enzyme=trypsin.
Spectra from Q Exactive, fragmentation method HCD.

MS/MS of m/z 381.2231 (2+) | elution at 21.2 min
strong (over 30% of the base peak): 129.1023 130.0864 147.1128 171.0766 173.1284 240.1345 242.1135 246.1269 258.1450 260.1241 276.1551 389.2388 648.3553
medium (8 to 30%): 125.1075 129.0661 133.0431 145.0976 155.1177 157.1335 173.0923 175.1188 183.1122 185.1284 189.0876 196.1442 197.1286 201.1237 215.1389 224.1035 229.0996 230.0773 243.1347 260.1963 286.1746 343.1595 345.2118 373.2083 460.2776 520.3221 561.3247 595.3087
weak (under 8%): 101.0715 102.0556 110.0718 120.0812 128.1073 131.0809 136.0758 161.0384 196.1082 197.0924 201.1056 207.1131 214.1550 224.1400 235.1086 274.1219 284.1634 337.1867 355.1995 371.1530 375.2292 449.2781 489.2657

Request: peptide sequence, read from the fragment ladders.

Neutral precursor mass: 760.432 Da, from m/z 381.2231 at charge 2+.

y series, C-terminal residue first, counted from water plus a proton (19.018):
y1 147.1128: +128.0950 = K
y2 276.1551: +129.0423 = E
y3 389.2388: +113.0837 = L/I
y4 460.2776: +71.0388 = A
y5 561.3247: +101.0471 = T
y6 648.3553: +87.0306 = S
Intact peptide (MH+) less the final y ion: 113.08 = L/I

b series, N-terminal end first, starting from the mass of a proton (1.007):
b2 201.1237: +200.1164 = a gap that fits L/I + S, or T + V (order open)
b4 373.2083: +172.0846 = a gap that fits A + T (order open)
Remainder from the last b ion to MH+ minus water: 370.22 = a gap (residues unknown)

The match is the peptide LSTAIEK. Its calculated mass is 760.433 Da. Note that the steps do not separate L from I.

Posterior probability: 99%
Peaks accounted for: {"147.1128": "y1", "242.1135": "int(STA-H2O)", "129.1023": "y1-H2O", "258.1450": "y2-H2O", "130.0864": "y1-NH3", "276.1551": "y2", "260.1241": "int(STA)", "173.1284": "a2", "389.2388": "y3", "648.3553": "y6", "460.2776": "y4", "201.1237": "b2", "561.3247": "y5", "345.2118": "a4", "286.1746": "int(TAI)", "183.1122": "b2-H2O", "373.2083": "b4", "355.1995": "b4-H2O", "284.1634": "b3-H2O", "102.0556": "imm(E)"}